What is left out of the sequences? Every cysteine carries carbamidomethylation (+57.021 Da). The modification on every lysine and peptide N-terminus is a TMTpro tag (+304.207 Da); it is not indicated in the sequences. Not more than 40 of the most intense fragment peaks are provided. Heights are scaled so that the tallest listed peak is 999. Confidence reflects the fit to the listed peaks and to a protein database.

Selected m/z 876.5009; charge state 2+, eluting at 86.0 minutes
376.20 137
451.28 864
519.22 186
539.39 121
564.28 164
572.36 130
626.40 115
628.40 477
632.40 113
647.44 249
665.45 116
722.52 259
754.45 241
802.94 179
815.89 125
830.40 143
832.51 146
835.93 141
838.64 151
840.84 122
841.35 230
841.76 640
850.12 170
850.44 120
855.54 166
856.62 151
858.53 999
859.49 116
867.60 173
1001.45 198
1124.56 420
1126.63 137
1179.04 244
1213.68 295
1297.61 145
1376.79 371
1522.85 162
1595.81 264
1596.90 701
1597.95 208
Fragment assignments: 628.40 [y6], 1126.63 [y12], 1213.68 [y13 +S], 1376.79 [y14 +Y], 376.20 [b1 +A], 539.39 [b2 +Y], 626.40 [b3 +S], 754.45 [b5 +GA], 1124.56 [b9], 665.45 [b4-H2O], 867.60 [prec-H2O^2]
ID: AYSGAAALDVALAVR [probable, 90%]
PTMs: only the fixed ones
Precursor error: -1.7 ppm
Share of listed intensity explained: 26%
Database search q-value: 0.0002
Protein: Polyketide chain length factor (KY5_6668c, A0A291QJK1)
Position in protein: 337-351
Neutral mass: 1750.987 Da
Order not fixed by the main ion series: G4-A5, A6-D9, V10-R15

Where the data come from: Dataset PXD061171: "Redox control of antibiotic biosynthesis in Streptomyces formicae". Sample organism: Streptomyces formicae. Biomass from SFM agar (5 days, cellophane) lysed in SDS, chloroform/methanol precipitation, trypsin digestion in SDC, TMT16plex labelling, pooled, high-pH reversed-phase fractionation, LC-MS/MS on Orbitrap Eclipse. Sample details: material: whole-cell biomass; medium: SFM agar; time: 5 days growth. The proteins had been digested by trypsin. Peptides were fragmented with CID and the spectra were recorded on Orbitrap Eclipse. Fragment m/z values are accurate only to about 0.5.